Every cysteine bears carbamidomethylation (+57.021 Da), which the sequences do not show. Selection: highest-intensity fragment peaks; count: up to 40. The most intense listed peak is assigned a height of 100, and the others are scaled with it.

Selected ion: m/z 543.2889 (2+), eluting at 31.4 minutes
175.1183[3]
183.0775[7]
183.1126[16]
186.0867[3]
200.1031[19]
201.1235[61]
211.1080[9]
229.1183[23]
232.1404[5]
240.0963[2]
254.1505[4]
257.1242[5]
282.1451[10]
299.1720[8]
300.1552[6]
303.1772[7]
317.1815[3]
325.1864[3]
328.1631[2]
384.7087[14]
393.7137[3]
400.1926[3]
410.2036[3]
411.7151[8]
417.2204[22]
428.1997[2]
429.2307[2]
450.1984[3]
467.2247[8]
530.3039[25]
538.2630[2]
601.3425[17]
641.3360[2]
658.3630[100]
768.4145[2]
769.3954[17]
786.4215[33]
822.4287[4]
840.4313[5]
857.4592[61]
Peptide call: EVAQGAINAGR
Match probability: 0.99
Modified residues: none
Chemical formula: C44H76N16O16
Calculated mass: 1084.5625 Da
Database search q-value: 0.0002
Order not shown by the fragments: E1-V2
Annotated peaks:
175.1183[3] = y1
183.0775[7] = none
183.1126[16] = none
186.0867[3] = internal QG
200.1031[19] = internal AQ
201.1235[61] = a2
211.1080[9] = b2-H2O
229.1183[23] = b2
232.1404[5] = y2
240.0963[2] = none
254.1505[4] = none
257.1242[5] = internal AQG
282.1451[10] = b3-H2O
299.1720[8] = internal VAQ
300.1552[6] = b3
303.1772[7] = y3
317.1815[3] = none
325.1864[3] = none
328.1631[2] = internal AQGA
384.7087[14] = none
393.7137[3] = y8++
400.1926[3] = y4-NH3
410.2036[3] = b4-H2O
411.7151[8] = none
417.2204[22] = y4
428.1997[2] = none
429.2307[2] = y9++
450.1984[3] = none
467.2247[8] = b5-H2O
530.3039[25] = y5
538.2630[2] = b6-H2O
601.3425[17] = y6
641.3360[2] = y7-NH3
658.3630[100] = y7
768.4145[2] = none
769.3954[17] = y8-NH3
786.4215[33] = y8
822.4287[4] = none
840.4313[5] = y9-NH3
857.4592[61] = y9

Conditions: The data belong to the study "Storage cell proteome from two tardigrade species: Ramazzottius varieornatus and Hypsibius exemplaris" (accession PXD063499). Species listed for the study: Ramazzottius varieornatus and Hypsibius exemplaris. Sample details: material: storage cells; treatment: starved 48 h. Cleavage enzyme: trypsin. Acquisition: HCD on Orbitrap Exploris 480.